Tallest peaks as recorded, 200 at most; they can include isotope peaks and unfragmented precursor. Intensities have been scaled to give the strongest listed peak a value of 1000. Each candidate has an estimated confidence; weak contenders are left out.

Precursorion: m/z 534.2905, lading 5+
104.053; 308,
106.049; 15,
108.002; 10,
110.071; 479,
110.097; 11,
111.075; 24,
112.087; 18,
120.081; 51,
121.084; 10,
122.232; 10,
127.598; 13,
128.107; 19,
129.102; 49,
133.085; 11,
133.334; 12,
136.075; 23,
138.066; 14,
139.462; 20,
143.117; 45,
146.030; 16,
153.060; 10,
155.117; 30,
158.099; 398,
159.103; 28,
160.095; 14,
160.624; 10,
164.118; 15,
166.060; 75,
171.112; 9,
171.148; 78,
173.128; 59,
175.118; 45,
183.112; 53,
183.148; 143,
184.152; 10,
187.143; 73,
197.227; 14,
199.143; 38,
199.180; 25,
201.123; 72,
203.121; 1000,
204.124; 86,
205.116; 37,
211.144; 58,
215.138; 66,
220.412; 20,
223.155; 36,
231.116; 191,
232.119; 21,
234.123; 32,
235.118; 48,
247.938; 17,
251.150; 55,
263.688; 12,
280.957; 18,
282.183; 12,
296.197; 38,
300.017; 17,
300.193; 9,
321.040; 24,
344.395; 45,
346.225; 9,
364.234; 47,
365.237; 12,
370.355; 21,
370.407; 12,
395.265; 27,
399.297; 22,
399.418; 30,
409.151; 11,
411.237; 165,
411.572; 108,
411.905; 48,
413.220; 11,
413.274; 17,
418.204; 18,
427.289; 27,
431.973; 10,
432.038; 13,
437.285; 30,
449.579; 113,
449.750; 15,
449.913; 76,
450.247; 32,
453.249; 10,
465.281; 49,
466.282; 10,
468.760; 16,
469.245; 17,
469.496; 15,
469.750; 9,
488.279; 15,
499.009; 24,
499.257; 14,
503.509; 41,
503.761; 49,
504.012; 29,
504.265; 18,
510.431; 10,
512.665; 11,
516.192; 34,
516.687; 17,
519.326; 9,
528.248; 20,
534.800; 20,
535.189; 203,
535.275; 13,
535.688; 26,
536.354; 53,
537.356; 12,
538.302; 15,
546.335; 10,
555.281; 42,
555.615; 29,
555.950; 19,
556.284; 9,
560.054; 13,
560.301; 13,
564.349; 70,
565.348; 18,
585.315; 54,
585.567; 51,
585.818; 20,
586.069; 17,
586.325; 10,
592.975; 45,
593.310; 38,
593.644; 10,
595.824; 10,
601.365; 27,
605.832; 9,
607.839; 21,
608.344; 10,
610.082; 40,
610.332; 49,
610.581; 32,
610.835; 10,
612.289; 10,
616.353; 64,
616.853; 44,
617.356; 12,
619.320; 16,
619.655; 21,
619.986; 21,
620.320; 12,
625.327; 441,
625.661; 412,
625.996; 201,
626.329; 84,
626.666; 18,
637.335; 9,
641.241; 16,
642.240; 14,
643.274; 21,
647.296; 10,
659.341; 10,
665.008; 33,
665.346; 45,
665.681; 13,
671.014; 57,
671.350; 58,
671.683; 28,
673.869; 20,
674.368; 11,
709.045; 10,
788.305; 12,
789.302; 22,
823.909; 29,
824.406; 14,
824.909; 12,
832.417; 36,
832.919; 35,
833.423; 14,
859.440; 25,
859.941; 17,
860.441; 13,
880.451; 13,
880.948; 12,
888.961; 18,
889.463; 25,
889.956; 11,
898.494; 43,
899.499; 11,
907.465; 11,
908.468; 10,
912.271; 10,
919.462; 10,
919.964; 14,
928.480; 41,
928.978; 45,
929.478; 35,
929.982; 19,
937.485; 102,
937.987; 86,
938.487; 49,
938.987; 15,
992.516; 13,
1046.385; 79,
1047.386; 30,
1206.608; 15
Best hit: MVVTLIHPIAMDDGLRFAIREGGR (fairly high)
Modifications: none
Molecular formula: C117H195N35O32S2
Precursor error: +0.5 ppm
Share of listed intensity explained: 68%
Bond coverage: 11 of 23
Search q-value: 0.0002
Protein match: Elongation factor Tu (tufA, P0A6N3)
Residues whose order the peaks leave open: M1-V2, V3-I6, A10-D12, G14-R16, A18-R20, E21-G23
Assignments: 104.053 -> imm M | 110.071 -> imm H | 111.075 -> imm H isotope | 112.087 -> imm R-NH3 | 120.081 -> imm F | 121.084 -> imm F isotope | 143.117 -> int GL-CO | 171.112 -> int GL | 171.148 -> int VV-CO | 173.128 -> int VT-CO | 175.118 -> y1 | 183.112 -> int VT-H2O | 183.148 -> int PI-CO | 184.152 -> int PI-CO isotope | 187.143 -> int TL-CO | 199.143 -> int VV | 201.123 -> int VT | 203.121 -> a2 | 204.124 -> a2 isotope | 211.144 -> int PI | 215.138 -> int TL | 223.155 -> int IH-CO | 231.116 -> b2 | 232.119 -> b2 isotope | 235.118 -> int HP | 251.150 -> int IH | 282.183 -> int PIA | 300.193 -> int VVT | 364.234 -> int LIH | 365.237 -> int LIH isotope | 411.237 -> y11+++ | 411.572 -> y11+++ isotope | 411.905 -> y11+++ 2nd isotope | 413.220 -> b4-H2O | 413.274 -> int VVTL | 418.204 -> y4 | 427.289 -> int VTLI | 449.579 -> y12+++ | 449.913 -> y12+++ isotope | 450.247 -> y12+++ 2nd isotope | 453.249 -> y8++ | 465.281 -> int TLIH | 466.282 -> int TLIH isotope | 528.248 -> int PIAMD | 555.281 -> y15+++ | 555.615 -> y15+++ isotope | 555.950 -> y15+++ 2nd isotope | 556.284 -> y15+++ 3rd isotope | 592.975 -> y16+++ | 593.310 -> y16+++ isotope | 593.644 -> y16+++ 2nd isotope | 607.839 -> y11-NH3++ | 608.344 -> y11-NH3++ isotope | 616.353 -> y11++ | 616.853 -> y11++ isotope | 617.356 -> y11++ 2nd isotope | 625.327 -> y17+++ | 625.661 -> y17+++ isotope | 625.996 -> y17+++ 2nd isotope | 626.329 -> y17+++ 3rd isotope | 637.335 -> b17+++ | 643.274 -> int PIAMDD | 665.346 -> y12-NH3++ | 671.014 -> y18+++ | 671.350 -> y18+++ isotope | 671.683 -> y18+++ 2nd isotope | 673.869 -> y12++ | 674.368 -> y12++ isotope | 823.909 -> y15-NH3++ | 824.406 -> y15-NH3++ isotope | 824.909 -> y15-NH3++ 2nd isotope | 832.417 -> y15++ | 832.919 -> y15++ isotope | 833.423 -> y15++ 2nd isotope | 880.451 -> y16-NH3++ | 880.948 -> y16-NH3++ isotope | 888.961 -> y16++ | 889.463 -> y16++ isotope | 928.480 -> y17-H2O++ | 928.978 -> y17-H2O++ isotope | 929.478 -> y17-H2O++ 2nd isotope | 929.982 -> y17-H2O++ 3rd isotope | 937.485 -> y17++ | 937.987 -> y17++ isotope | 938.487 -> y17++ 2nd isotope | 938.987 -> y17++ 3rd isotope

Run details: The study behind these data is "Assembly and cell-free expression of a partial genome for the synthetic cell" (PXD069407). A multicistronic plasmid carrying several genes relevant to a synthetic cell, forming a partial minimal genome, was expressed in the recombinant PURE cell-free system. The digest was prepared with trypsin. For these measurements the instrument was Q Exactive.